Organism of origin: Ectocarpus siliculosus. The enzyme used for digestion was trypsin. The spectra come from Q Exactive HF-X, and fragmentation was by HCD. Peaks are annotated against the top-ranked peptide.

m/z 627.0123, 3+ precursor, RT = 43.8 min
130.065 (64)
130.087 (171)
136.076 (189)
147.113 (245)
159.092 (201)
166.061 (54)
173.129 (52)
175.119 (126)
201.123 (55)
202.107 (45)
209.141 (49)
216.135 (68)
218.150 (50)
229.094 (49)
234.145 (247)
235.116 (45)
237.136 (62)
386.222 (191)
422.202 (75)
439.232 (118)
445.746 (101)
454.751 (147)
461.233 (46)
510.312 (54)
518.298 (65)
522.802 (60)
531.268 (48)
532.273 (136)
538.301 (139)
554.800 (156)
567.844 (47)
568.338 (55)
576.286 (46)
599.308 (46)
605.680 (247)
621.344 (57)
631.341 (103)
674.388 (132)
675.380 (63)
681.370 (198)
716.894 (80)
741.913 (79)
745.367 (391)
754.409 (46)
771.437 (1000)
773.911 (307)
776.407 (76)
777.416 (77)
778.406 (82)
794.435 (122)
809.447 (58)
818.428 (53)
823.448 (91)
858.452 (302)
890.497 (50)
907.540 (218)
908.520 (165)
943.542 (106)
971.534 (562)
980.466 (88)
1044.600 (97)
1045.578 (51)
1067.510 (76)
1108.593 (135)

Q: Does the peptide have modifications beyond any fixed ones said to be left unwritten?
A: Yes, the peptide has oxidation on M3.

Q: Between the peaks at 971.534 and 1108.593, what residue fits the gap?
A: Peak-to-peak difference 137.059; matches histidine (H), residue mass 137.059.

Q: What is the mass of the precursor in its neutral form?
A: With 1.00728 as the proton mass, (m/z − 1.00728) × 3 = 1878.015 Da.

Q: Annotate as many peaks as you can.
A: 130.087 [y1-NH3] | 147.113 [y1] | 216.135 [y2-H2O] | 234.145 [y2] | 386.222 [y8^2] | 439.232 [internal PGVAN] | 445.746 [y9-H2O^2] | 454.751 [y9^2] | 518.298 [y5] | 531.268 [b4] | 538.301 [internal PGVANV] | 554.800 [b9^2] | 605.680 [precursor-CH4SO^3] | 621.344 [precursor-NH3^3] | 674.388 [y7] | 681.370 [b12^2] | 716.894 [b13^2] | 745.367 [b6] | 754.409 [y8-NH3] | 771.437 [y8] | 773.911 [b14^2] | 823.448 [b15^2] | 858.452 [b7] | 907.540 [b8-CH4SO] | 943.542 [a8] | 971.534 [b8] | 1044.600 [b9-CH4SO] | 1108.593 [b9]

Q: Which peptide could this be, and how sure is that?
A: RQM[Oxidation]VVDIIHPGVANVSK (99%)
Likely co-fragmented peptide: WSDAYVAGADAK, charge 2, m/z 627.29; its peaks: 218.150 [y2] | 461.233 [y5] | 532.273 [y6] | 631.341 [y7] | 980.466 [y10]